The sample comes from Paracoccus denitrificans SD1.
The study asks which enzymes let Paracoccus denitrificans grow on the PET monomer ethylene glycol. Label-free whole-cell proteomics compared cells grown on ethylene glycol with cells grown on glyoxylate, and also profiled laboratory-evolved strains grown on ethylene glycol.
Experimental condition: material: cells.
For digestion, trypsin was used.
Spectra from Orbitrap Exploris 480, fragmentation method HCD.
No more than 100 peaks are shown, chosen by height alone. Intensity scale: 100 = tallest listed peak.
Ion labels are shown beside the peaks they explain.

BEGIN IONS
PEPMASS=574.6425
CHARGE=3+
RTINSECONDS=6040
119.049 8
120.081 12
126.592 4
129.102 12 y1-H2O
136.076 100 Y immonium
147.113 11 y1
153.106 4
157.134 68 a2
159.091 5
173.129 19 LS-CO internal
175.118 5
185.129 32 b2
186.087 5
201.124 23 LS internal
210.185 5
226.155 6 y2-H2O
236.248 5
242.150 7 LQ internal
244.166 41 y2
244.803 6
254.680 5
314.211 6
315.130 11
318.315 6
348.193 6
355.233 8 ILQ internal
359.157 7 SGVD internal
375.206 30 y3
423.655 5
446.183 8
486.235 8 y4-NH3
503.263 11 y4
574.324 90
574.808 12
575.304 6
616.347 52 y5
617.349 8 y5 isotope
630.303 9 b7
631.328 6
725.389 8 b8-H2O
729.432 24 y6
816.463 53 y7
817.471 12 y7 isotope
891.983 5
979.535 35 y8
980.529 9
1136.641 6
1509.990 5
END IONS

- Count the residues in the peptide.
  16 residues long.

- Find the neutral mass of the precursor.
  1720.906 Da = 3 × (m/z − 1.00728).

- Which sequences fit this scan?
  ALSGVDSLYSILQMPK
How sure: very high, 99%
Alternative assignments: nothing close

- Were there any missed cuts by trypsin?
  Missed sites: 0.